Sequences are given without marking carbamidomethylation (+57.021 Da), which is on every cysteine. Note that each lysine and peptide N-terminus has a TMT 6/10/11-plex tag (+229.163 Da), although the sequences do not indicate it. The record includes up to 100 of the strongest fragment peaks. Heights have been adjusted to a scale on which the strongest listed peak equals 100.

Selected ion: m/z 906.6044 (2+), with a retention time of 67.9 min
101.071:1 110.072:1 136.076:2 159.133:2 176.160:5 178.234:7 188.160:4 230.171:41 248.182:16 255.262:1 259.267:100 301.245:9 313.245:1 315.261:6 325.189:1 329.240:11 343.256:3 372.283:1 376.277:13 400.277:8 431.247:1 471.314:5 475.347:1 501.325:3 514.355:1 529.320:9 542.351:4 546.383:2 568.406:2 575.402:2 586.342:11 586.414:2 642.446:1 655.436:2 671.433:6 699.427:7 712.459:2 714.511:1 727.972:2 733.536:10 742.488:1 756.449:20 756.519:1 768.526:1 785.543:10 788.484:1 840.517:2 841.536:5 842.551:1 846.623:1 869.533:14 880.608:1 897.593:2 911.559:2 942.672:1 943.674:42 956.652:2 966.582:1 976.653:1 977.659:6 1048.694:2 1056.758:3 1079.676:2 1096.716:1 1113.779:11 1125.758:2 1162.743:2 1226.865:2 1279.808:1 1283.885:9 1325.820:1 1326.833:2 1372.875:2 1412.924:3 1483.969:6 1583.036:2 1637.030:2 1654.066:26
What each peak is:
m/z 376.277: y1
m/z 733.536: y2
m/z 846.623: y3
m/z 943.674: y4
m/z 1056.758: y5
m/z 1113.779: y6
m/z 1226.865: y7
m/z 1283.885: y8
m/z 642.446: y8^2
m/z 1412.924: y9
m/z 1483.969: y10
m/z 742.488: y10^2
m/z 329.240: b1
m/z 400.277: b2
m/z 529.320: b3
m/z 586.342: b4
m/z 699.427: b5
m/z 756.449: b6
m/z 869.533: b7
m/z 966.582: b8
m/z 1079.676: b9
m/z 301.245: a1
m/z 372.283: a2
m/z 501.325: a3
m/z 671.433: a5
m/z 841.536: a7
m/z 897.593: precursor-H2O^2
m/z 568.406: internal PIK
m/z 230.171: intact tag
Proposed sequence: VAEGLGLPIKK
P(correct): 0.90
Mods: only the fixed ones | Protein match: Vegetative catalase (katA, P26901) | Taxon: Bacillus subtilis | Residues whose order the peaks leave open: none

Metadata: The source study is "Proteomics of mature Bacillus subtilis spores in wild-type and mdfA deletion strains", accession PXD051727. The sample originates from Bacillus subtilis PY79. The sample: strain: PY79; material: mature spores; extract: high pH reversed-phase peptide fraction; fraction: 7. The peptides result from digestion with trypsin. Spectra from Orbitrap Fusion.